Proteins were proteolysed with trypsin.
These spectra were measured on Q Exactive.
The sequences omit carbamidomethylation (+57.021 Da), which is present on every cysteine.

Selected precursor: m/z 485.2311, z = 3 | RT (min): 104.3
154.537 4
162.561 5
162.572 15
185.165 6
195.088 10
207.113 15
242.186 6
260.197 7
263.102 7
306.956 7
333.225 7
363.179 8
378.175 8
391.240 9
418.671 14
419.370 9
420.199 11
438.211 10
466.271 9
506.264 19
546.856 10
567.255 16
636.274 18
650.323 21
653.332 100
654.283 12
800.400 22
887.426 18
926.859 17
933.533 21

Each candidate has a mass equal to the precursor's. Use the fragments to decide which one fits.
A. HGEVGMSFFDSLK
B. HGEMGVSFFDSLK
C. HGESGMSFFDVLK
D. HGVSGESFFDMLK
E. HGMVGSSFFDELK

HGVSGESFFDMLK, choice D.

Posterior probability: 99%
Peak annotations: 195.088: b2, 242.186: y2-18, 260.197: y2, 263.102: internal FD, 363.179: b4-18, 391.240: y3, 420.199: b5-18, 438.211: b5, 506.264: y4, 567.255: b6, 636.274: b7-18, 653.332: y5, 654.283: b7, 800.400: y6, 887.426: y7